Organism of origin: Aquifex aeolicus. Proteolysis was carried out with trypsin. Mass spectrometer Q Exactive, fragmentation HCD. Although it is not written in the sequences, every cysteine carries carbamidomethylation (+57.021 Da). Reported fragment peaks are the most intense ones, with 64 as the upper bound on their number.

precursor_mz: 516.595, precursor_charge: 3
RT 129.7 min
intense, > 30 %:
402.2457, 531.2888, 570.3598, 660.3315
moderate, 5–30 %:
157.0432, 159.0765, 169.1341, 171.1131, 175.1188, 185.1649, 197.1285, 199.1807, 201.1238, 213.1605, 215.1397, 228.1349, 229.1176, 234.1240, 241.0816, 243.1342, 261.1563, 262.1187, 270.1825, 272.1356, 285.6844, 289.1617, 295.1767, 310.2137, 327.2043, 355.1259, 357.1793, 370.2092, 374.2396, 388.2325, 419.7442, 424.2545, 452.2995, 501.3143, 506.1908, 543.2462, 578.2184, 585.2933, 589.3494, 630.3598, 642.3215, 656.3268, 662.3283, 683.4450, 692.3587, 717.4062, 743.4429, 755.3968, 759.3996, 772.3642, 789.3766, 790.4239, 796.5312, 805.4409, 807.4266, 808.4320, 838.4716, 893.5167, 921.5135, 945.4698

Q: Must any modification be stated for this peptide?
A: None.

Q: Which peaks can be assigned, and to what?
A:
mz,ion
175.1188,y1
185.1649,a2
213.1605,b2
272.1356,y2-NH3
289.1617,y2
327.2043,b3
357.1793,internal EIN
402.2457,y3
506.1908,internal NFED
531.2888,y4
642.3215,y5-H2O
660.3315,y5
759.3996,y6
789.3766,b7
945.4698,y8

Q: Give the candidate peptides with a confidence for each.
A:
1) VLNFEDAVEEINR (prob. 99%)
Likely co-fragmented peptide: KITYGELLELVNR (3+, m/z 516.63): y3 388.2325, y4 501.3143, y5 630.3598, b6 692.3587, y6 743.4429, b7 805.4409